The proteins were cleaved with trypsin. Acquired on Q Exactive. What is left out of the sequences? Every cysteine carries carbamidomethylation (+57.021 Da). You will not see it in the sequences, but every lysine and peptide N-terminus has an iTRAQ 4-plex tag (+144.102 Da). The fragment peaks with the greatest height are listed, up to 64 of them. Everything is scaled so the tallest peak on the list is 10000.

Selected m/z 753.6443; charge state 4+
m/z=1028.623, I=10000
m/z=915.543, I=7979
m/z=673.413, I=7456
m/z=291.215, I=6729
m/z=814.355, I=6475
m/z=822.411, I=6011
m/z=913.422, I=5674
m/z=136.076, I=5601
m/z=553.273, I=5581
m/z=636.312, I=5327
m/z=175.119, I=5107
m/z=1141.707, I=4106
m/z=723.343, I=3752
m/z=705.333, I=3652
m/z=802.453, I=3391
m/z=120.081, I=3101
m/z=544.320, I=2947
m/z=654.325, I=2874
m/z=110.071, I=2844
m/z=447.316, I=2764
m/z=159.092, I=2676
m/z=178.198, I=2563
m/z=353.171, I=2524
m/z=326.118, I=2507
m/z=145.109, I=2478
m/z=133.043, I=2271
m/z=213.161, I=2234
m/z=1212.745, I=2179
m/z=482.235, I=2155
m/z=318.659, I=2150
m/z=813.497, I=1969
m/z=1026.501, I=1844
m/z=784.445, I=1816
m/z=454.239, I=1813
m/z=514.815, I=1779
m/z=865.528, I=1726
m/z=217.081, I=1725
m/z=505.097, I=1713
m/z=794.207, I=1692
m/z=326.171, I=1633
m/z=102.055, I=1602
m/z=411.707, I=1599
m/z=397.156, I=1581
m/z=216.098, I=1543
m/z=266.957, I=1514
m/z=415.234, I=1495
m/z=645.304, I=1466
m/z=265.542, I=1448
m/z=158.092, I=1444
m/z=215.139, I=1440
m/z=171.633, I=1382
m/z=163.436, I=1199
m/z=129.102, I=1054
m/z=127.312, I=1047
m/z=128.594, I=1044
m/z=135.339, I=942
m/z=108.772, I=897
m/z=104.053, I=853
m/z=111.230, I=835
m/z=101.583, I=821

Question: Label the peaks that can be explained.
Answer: 175.119: y1, 447.316: y2, 673.413: y4, 802.453: y5, 915.543: y6, 1028.623: y7, 514.815: y7²⁺, 1141.707: y8, 1212.745: y9, 482.235: b3, 553.273: b4, 654.325: b5, 814.355: b6, 913.422: b7, 1026.501: b8, 158.092: y1-NH3, 784.445: y5-H2O, 636.312: b5-H2O, 454.239: a3, 213.161: internal VL, 216.098: internal NT, 217.081: internal SE, 102.055: imm E, 133.043: imm C(cam), 136.076: imm Y, 145.109: cleaved tag

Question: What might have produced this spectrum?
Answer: SSYATCVLVSEENTNAIIIEPEKR (0.99)

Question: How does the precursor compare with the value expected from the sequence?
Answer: Calc. m/z 753.6454, error -1.5 ppm.

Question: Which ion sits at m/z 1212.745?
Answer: The peak at m/z 1212.745 is assigned to y9, which represents the last 9 residues (AIIIEPEKR), charge 1+.

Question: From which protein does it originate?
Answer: Fructose-1,6-bisphosphatase 1 (Fbp1, Q9QXD6), residues 88 to 111; the same sequence is also encoded elsewhere (other genes: 1).